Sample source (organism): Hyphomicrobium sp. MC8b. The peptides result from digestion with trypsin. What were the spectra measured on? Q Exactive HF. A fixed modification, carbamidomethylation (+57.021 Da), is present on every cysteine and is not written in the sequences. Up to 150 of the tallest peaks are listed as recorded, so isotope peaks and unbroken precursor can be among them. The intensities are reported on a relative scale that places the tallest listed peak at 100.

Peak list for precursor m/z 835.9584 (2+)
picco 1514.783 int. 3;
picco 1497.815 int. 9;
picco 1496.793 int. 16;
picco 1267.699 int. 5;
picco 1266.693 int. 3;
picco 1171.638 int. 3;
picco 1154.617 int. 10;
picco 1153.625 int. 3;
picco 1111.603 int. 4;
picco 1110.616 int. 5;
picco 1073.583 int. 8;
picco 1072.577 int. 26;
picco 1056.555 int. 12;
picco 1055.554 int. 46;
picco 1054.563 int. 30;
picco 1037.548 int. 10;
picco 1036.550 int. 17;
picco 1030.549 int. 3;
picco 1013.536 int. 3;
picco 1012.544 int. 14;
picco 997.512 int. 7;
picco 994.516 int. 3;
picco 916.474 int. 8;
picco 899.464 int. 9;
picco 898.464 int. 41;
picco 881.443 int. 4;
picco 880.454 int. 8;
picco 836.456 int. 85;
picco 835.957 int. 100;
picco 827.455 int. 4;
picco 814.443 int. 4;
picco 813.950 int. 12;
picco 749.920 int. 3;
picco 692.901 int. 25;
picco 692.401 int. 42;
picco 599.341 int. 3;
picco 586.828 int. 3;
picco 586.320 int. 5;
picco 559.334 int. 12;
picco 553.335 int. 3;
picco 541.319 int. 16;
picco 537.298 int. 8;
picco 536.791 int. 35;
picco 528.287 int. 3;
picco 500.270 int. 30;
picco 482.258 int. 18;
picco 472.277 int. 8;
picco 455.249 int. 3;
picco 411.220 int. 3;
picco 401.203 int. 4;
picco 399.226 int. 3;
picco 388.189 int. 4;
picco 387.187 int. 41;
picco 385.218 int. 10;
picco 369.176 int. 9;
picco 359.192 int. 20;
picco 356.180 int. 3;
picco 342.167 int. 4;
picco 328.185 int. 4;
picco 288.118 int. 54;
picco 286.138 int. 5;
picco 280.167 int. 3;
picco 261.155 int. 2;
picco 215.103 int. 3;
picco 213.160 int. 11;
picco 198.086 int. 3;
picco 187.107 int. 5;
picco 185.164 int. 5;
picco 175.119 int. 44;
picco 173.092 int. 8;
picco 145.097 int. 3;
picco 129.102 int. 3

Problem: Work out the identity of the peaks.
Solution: y1 175.119, y4 559.334, y9 1072.577, y9²⁺ 536.791, y10 1171.638, y10²⁺ 586.320, y12²⁺ 692.401, y13²⁺ 749.920, b2 173.092, b3 288.118, b4 387.187, b5 500.270, b6 599.341, b14 1496.793, y3-H2O 385.218, y4-H2O 541.319, y9-H2O 1054.563, y9-NH3 1055.554, y10-H2O 1153.625, y10-NH3 1154.617, y11-NH3 1267.699, b4-H2O 369.176, b5-H2O 482.258, a2 145.097, a4 359.192, a5 472.277, prec²⁺ 835.957, internal-VL-CO 185.164, internal-DV-CO 187.107, internal-VL 213.160, internal-DV 215.103, internal-ADV 286.138, internal-DVL 328.185, internal-ADVL 399.226, b4 13C 388.189, y9²⁺ 13C 537.298, y12²⁺ 13C 692.901, prec²⁺ 13C 836.456, y9-NH3 13C 1056.555, y9 13C 1073.583

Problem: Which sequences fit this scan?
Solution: TADVLVPTVTDRIDR
Chance of being right: 0.99